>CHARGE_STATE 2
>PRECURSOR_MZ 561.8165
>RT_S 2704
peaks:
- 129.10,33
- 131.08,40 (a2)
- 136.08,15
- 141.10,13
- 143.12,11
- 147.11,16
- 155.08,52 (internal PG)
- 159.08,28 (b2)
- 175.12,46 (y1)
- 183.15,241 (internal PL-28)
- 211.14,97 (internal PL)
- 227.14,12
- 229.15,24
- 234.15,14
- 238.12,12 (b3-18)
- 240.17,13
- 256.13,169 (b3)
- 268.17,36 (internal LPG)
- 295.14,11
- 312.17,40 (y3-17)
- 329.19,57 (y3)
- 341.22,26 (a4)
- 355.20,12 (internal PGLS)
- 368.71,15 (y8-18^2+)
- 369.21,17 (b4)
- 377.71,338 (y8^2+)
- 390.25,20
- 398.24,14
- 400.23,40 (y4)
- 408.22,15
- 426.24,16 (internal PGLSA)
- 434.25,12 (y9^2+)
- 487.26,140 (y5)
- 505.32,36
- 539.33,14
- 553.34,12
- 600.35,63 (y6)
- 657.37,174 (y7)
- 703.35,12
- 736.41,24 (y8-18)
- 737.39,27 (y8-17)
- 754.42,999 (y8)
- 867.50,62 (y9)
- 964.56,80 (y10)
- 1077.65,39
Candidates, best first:
* SAPLPGLSAPGR	very high
Elemental formula: C49H83N15O15; Precursor error: -0.8 ppm; From protein: Heat shock protein beta-6 (HSPB6, O14558); Order taken from the database: S1-A2, P10-G11

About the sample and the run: Sample source (organism): Homo sapiens. Sample details: clinical group: histologically normal; time: fetal; material: gut; extract: basic reversed-phase peptide fractionation; method: basic reversed-phase fractionation, LTQ Orbitrap Elite; fraction: 11. Tandem mass spectra were obtained by HCD.